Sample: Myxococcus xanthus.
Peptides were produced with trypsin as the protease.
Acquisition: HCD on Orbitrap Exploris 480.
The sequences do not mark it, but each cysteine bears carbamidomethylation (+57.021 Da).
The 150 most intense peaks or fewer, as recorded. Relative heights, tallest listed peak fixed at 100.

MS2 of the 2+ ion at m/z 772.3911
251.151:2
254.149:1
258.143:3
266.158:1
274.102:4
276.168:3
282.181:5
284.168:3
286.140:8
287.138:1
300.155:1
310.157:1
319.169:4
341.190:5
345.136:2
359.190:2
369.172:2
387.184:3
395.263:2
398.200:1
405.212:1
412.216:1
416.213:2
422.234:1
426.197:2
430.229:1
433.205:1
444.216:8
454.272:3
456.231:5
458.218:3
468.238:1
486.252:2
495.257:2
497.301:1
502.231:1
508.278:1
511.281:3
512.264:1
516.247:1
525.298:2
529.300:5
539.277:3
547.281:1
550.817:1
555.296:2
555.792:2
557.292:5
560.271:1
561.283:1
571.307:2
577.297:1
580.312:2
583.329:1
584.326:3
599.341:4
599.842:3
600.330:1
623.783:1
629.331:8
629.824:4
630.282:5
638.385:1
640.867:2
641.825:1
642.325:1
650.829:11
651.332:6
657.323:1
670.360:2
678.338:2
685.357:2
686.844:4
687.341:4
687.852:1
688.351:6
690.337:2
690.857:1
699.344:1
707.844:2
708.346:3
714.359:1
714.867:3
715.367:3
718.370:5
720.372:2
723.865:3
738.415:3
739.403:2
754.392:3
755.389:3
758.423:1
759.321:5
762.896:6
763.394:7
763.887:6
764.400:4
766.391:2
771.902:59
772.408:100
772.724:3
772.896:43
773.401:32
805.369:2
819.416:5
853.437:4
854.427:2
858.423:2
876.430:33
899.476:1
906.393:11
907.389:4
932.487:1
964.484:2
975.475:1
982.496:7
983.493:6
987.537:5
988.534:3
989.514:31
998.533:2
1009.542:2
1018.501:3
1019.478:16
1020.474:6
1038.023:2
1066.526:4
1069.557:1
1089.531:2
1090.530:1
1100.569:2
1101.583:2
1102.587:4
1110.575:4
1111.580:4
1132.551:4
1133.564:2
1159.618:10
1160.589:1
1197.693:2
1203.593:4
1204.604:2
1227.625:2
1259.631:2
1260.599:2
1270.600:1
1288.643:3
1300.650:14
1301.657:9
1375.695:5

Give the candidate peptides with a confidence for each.
  DKPAILFEGEPGDR 99%

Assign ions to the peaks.
| m/z | ion |
|---|---|
| 282.18 | int. PAI |
| 395.26 | int. PAIL |
| 412.22 | b4 |
| 444.22 | y4 |
| 508.28 | b5-17 |
| 525.30 | b5 |
| 630.28 | y6 |
| 638.39 | b6 |
| 641.83 | y12-18^2 |
| 642.33 | y12-18^2 iso1 |
| 650.83 | y12^2 |
| 651.33 | y12^2 iso1 |
| 714.87 | y13^2 |
| 715.37 | y13^2 iso1 |
| 759.32 | y7 |
| 763.39 | p-18^2 |
| 906.39 | y8 |
| 907.39 | y8 iso1 |
| 1019.48 | y9 |
| 1020.47 | y9 iso1 |
| 1100.57 | b10 |
| 1101.58 | b10 iso1 |
| 1132.55 | y10 |
| 1133.56 | y10 iso1 |
| 1203.59 | y11 |
| 1204.60 | y11 iso1 |
| 1300.65 | y12 |
| 1301.66 | y12 iso1 |

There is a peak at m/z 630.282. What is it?
The ion at m/z 630.282 is y6, corresponding to the last 6 residues (GEPGDR), charge 1+.

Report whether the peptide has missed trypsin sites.
It has none.

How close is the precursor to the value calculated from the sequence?
From the calculated m/z, 772.3912, an error of -0.1 ppm follows.

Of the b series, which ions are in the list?
b4, b5, b6 and b10.